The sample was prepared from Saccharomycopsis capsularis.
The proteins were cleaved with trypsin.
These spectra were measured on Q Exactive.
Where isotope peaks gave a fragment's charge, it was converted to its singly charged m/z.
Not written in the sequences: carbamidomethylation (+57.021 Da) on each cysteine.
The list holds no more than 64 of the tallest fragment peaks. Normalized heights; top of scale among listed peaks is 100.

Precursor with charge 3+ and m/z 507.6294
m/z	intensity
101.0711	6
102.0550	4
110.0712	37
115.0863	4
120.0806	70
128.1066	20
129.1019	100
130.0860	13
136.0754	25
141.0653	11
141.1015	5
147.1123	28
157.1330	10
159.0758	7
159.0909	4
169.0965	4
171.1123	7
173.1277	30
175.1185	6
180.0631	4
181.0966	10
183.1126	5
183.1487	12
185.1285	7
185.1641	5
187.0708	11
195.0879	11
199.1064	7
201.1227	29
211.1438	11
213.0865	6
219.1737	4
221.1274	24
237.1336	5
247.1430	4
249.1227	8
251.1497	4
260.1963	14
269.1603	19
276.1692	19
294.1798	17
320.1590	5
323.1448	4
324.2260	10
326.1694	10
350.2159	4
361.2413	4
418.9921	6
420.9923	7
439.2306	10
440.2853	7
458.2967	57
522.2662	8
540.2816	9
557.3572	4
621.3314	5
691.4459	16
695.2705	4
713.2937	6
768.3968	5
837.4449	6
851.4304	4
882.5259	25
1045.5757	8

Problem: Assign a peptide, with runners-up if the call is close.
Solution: {"VTFKYPDIVPTLK": 0.99}

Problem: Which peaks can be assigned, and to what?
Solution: 129.1019 is y1-H2O+; 120.0806 is immonium F; 458.2967 is y4+; 173.1277 is a2+; 201.1227 is b2+; 147.1123 is y1+; 882.5259 is y8+; 136.0754 is immonium Y; 260.1963 is y2+; 130.0860 is y1-NH3+; 439.2306 is FKY internal; 326.1694 is PDI internal; 540.2816 is TFKY internal; 1045.5757 is y9+; 440.2853 is y4-H2O+; 183.1126 is b2-H2O+; 621.3314 is b5-H2O+; 361.2413 is y3+; 557.3572 is y5+; 851.4304 is b7+

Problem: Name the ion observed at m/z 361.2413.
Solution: The identity of the m/z 361.2413 peak is y3+: the last 3 residues (TLK), charge 1+.

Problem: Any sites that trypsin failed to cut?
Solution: 1 (after K4).

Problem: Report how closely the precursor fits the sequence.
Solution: The theoretical value, m/z 507.6289, yields a relative error of +0.9 ppm.

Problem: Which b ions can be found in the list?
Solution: b2 and b7.